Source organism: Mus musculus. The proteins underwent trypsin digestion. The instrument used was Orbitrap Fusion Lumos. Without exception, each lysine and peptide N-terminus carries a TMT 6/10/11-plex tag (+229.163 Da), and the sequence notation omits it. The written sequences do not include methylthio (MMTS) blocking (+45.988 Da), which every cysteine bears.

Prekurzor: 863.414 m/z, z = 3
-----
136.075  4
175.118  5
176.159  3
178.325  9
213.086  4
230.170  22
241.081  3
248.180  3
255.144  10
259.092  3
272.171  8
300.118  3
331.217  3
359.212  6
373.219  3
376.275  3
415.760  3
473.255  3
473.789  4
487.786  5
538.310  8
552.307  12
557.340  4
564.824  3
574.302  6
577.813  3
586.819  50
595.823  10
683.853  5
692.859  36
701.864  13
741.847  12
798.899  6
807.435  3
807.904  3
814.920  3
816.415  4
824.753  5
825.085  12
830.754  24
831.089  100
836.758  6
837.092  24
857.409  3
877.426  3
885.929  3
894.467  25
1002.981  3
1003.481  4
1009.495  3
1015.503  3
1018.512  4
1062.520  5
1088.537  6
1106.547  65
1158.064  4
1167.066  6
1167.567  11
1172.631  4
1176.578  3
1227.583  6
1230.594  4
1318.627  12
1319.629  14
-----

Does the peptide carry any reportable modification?
Yes. Reportable: phosphorylation on S7.

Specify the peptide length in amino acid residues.
Residue count: 19.

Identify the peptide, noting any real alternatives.
ENKGSES(+79.97)PDPDSSYALTPR
ID confidence: secure, 99%

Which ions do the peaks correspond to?
1106.55 is y10 | 586.82 is b7-H3PO4^2 | 692.86 is b9-H3PO4^2 | 894.47 is y8 | 830.75 is precursor-H3PO4^3 | 230.17 is intact tag | 1319.63 is y12+i | 552.31 is b6^2 | 1318.63 is y12 | 741.85 is b9^2 | 255.14 is y2-NH3 | 272.17 is y2 | 1088.54 is y10-H2O | 359.21 is b1 | 798.90 is b11-H3PO4^2 | 487.79 is b5^2 | 175.12 is y1 | 557.34 is y5 | 1003.48 is b15-H3PO4^2+i | 213.09 is internal-PD | 136.08 is Y immonium | 1172.63 is b7-H3PO4 | 1009.50 is y9 | 373.22 is y3 | 885.93 is b13-H3PO4^2 | 1002.98 is b15-H3PO4^2 | 300.12 is internal-PDS | 331.22 is a1 | 857.41 is precursor-H2O^3 | 415.76 is b3^2 | 473.26 is b2 | 807.44 is y7